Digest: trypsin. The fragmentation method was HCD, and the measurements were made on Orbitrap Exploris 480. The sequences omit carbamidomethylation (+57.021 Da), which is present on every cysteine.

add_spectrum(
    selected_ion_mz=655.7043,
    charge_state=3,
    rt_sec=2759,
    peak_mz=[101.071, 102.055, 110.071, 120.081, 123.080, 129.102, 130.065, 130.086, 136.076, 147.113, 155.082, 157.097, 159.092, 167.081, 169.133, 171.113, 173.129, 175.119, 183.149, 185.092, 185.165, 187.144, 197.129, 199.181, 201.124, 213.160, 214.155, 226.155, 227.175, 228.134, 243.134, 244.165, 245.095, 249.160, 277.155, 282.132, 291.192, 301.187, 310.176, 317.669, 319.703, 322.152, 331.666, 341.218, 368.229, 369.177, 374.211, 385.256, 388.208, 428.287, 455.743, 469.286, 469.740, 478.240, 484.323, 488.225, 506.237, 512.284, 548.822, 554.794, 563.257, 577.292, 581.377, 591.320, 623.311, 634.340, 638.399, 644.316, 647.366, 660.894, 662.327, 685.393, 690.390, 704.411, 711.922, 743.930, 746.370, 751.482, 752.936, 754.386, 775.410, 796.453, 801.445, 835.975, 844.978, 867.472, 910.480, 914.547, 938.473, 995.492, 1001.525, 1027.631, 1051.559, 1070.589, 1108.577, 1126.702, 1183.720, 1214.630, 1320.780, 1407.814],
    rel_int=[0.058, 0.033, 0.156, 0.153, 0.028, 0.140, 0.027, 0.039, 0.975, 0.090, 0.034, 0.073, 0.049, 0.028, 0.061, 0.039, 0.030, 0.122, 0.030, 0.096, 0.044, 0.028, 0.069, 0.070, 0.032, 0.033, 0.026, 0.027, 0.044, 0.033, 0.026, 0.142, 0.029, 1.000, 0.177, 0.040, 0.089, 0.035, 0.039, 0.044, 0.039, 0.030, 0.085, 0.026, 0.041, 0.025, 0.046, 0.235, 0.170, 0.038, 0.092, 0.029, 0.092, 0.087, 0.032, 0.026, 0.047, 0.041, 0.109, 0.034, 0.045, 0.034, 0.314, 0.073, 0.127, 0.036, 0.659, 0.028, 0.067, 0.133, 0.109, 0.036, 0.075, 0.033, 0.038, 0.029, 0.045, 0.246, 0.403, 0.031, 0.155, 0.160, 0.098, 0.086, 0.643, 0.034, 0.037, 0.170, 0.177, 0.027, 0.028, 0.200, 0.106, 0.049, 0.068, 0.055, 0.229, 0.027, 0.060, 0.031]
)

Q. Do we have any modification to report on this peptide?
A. None to report.

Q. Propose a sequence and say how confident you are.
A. YIPSPSHGVLYLGPVPLR
Match confidence: very high
Alternatives: n/a

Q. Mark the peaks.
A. 249.160 -> a2; 136.076 -> imm(Y); 638.399 -> y6; 844.978 -> y16 2+; 752.936 -> y14 2+; 581.377 -> y5; 751.482 -> y7; 385.256 -> y3; 1183.720 -> y11; 1027.631 -> y9; 938.473 -> b9; 277.155 -> b2; 914.547 -> y8; 796.453 -> y15 2+; 110.071 -> imm(H); 129.102 -> int(GV-CO); 660.894 -> y12 2+; 175.119 -> y1; 1051.559 -> b10; 185.092 -> int(PS); 469.740 -> b9 2+; 291.192 -> y5 2+; 478.240 -> int(PSHGV); 835.975 -> y16-H2O 2+; 157.097 -> int(GV); 197.129 -> int(PV); 169.133 -> int(PV-CO); 1320.780 -> y12; 1126.702 -> y10; 506.237 -> int(PSPSH); 374.211 -> b3; 563.257 -> int(PSPSHG); 185.165 -> int(VL-CO); 368.229 -> y3-NH3; 319.703 -> y6 2+; 171.113 -> int(LG); 910.480 -> a9; 155.082 -> int(GP); 213.160 -> int(VL); 704.411 -> y13 2+; 484.323 -> y4; 1407.814 -> y13; 322.152 -> int(PSH); 743.930 -> y14-H2O 2+; 167.081 -> int(PS-H2O); 1214.630 -> b11; 369.177 -> int(PSPS)

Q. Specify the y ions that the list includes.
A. y1, y3, y4, y5, y6, y7, y8, y9, y10, y11, y12, y13, y14, y15 and y16.

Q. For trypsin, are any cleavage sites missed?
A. No missed cleavages.